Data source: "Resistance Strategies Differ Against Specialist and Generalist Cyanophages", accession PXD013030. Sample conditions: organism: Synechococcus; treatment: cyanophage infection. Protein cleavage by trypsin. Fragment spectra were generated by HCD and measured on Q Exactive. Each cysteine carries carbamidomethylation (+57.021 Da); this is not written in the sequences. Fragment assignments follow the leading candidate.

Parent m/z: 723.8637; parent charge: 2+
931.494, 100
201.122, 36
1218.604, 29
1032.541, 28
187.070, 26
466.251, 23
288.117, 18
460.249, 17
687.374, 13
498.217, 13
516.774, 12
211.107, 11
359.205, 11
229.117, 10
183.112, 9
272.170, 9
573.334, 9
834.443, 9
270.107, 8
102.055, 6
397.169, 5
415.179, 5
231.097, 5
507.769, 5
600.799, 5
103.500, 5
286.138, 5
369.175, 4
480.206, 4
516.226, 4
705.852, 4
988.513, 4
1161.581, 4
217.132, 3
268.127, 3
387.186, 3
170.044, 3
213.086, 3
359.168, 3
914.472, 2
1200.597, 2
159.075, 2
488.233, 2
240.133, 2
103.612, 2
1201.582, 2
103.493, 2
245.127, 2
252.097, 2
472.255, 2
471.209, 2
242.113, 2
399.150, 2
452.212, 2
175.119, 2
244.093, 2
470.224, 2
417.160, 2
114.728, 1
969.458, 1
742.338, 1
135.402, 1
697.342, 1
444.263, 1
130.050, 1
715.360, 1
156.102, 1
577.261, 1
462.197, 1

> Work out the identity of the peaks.
175.119 = y(1), 272.170 = y(2), 359.205 = y(3), 460.249 = y(4), 573.334 = y(5), 687.374 = y(6), 834.443 = y(7), 931.494 = y(8), 466.251 = y(8)^2+, 1032.541 = y(9), 516.774 = y(9)^2+, 1161.581 = y(10), 1218.604 = y(11), 229.117 = b(2), 286.138 = b(3), 415.179 = b(4), 516.226 = b(5), 914.472 = y(8)-NH3, 507.769 = y(9)-H2O^2+, 1200.597 = y(11)-H2O, 1201.582 = y(11)-NH3, 600.799 = y(11)-H2O^2+, 211.107 = b(2)-H2O, 268.127 = b(3)-H2O, 397.169 = b(4)-H2O, 498.217 = b(5)-H2O, 742.338 = b(7)-H2O, 969.458 = b(9)-H2O, 102.055 = a(1), 201.122 = a(2), 387.186 = a(4), 488.233 = a(5), 159.075 = int GE-CO, 187.070 = int GE, 213.086 = int ET-H2O, 217.132 = int PF-CO, 231.097 = int ET, 245.127 = int PF, 270.107 = int GET-H2O, 288.117 = int GET, 359.168 = int PFN, 472.255 = int PFNL

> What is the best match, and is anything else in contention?
EVGETPFNLTSPR
Probability: 0.99
Other candidates: n/a

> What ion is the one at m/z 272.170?
What appears at m/z 272.170 is y(2), namely the last 2 residues (PR), charge 1+.

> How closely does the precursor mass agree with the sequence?
That is an error of -1.5 ppm, since the calculated m/z is 723.8648.

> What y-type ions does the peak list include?
y1, y2, y3, y4, y5, y6, y7, y8, y9, y10 and y11.